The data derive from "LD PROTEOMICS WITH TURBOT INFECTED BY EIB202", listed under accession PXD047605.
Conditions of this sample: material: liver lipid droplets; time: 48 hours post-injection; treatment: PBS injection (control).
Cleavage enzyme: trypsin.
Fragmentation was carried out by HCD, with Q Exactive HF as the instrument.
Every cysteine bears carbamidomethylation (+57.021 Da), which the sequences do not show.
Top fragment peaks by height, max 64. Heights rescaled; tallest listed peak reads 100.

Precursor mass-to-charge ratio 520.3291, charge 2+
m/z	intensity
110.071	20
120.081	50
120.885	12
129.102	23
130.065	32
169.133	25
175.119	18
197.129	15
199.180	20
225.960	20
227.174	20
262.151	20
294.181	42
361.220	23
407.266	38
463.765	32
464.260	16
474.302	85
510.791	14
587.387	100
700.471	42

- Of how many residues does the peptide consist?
  Residue count: 9.

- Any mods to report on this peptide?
  No modification to report.

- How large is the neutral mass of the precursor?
  The expression (m/z − 1.00728) × 2 evaluates to 1038.644 Da.

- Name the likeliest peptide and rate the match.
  {"EPLLLLVSR": "very strong"}

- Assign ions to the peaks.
  175.119 is y(1) | 262.151 is y(2) | 361.220 is y(3) | 474.302 is y(4) | 587.387 is y(5) | 700.471 is y(6) | 199.180 is internal LL-28 | 227.174 is internal LL

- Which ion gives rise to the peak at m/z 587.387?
  The m/z 587.387 peak is y(5), meaning the last 5 residues (LLVSR), charge 1+.